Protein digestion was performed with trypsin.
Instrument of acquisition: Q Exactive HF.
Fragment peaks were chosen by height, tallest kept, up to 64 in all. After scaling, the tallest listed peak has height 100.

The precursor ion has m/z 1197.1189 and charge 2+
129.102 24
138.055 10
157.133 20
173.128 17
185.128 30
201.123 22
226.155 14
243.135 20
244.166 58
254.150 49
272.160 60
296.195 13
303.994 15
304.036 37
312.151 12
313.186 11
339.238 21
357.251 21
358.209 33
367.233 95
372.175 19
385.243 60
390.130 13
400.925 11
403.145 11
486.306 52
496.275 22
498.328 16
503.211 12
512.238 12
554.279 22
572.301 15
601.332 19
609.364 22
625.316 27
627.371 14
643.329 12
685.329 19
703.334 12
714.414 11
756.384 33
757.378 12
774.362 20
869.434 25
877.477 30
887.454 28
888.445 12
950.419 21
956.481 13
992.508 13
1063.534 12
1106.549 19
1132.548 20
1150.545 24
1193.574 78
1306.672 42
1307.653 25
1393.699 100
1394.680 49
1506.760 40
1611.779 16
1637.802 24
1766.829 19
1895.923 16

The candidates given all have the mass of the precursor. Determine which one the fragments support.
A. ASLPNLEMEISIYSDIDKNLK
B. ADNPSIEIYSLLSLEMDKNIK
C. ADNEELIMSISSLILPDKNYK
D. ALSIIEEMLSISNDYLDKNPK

ALSIIEEMLSISNDYLDKNPK, candidate D.

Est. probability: 0.99
Fragment annotation: 244.17 (y2) | 358.21 (y3) | 486.31 (y4) | 601.33 (y5) | 714.41 (y6) | 877.48 (y7) | 992.51 (y8) | 1106.55 (y9) | 1193.57 (y10) | 1306.67 (y11) | 1393.70 (y12) | 1506.76 (y13) | 1637.80 (y14) | 1895.92 (y16) | 185.13 (b2) | 272.16 (b3) | 385.24 (b4) | 498.33 (b5) | 627.37 (b6) | 887.45 (b8) | 129.10 (y1-H2O) | 226.16 (y2-H2O) | 254.15 (b3-H2O) | 367.23 (b4-H2O) | 609.36 (b6-H2O) | 869.43 (b8-H2O) | 157.13 (a2) | 357.25 (a4) | 173.13 (int(LS-CO)) | 201.12 (int(LS)) | 243.14 (int(IE)) | 372.18 (int(IEE)) | 390.13 (int(EEM))